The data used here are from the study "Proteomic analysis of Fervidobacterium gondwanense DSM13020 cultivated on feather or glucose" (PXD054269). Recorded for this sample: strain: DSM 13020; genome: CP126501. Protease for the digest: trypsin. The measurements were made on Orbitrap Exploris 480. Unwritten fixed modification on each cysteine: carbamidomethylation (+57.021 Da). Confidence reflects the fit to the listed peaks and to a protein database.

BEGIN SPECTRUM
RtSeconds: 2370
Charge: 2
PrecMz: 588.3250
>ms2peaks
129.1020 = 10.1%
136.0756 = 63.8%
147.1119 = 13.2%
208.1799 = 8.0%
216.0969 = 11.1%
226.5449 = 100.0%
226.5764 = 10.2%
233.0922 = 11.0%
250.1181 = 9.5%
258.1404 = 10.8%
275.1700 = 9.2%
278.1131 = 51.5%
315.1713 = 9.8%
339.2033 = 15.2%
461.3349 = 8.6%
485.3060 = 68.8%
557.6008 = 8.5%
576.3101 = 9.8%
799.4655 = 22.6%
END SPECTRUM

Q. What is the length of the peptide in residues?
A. It has 10 residues.

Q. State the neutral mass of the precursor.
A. Subtract 1.00728 from the m/z and multiply the result by 2: 1174.635 Da.

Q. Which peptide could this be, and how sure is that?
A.
1. YNVSQVPLQK, 99%

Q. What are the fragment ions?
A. 129.1020 = y(1)-H2O | 136.0756 = imm. Y | 147.1119 = y(1) | 216.0969 = SQ internal | 250.1181 = a(2) | 258.1404 = y(2)-NH3 | 275.1700 = y(2) | 278.1131 = b(2) | 339.2033 = PLQ internal | 485.3060 = y(4) | 799.4655 = y(7)

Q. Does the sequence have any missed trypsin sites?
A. No site was missed.

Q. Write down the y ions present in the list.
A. y1, y2, y4 and y7.

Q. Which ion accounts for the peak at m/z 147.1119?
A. The annotation at m/z 147.1119 is y(1), which stands for the last residue (K), charge 1+.